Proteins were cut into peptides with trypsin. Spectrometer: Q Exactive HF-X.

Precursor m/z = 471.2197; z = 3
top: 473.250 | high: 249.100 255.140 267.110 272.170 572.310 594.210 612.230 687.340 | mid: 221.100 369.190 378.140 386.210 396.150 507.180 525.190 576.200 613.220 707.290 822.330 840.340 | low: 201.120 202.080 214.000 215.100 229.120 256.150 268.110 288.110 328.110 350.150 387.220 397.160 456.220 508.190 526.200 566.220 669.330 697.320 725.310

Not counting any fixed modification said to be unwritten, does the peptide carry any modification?
The answer is no.

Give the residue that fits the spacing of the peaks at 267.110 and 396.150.
Gap: 129.040 | Match: glutamate (E) | Residue mass: 129.043

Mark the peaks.
202.080: SN internal, 215.100: DV internal, 249.100: b2-H2O, 267.110: b2, 272.170: y2, 369.190: y3-NH3, 378.140: b3-H2O, 386.210: y3, 396.150: b3, 456.220: y4-NH3, 473.250: y4, 507.180: b4-H2O, 525.190: b4, 572.310: y5, 594.210: b5-H2O, 612.230: b5, 669.330: y6-H2O, 687.340: y6, 707.290: b6-H2O, 725.310: b6, 822.330: b7-H2O, 840.340: b7

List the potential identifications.
EHEESLDVSNPR
How sure: 99%

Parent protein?
Cytochrome P450 2C12, female-specific (Cyp2c12, P11510), residues 250 to 261; it is shared, with other genes numbering 1.

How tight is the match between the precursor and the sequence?
The error is -0.2 ppm relative to the theoretical m/z of 471.2198.

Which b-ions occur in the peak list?
b2, b3, b4, b5, b6 and b7.

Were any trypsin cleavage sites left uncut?
Missed cleavages: none.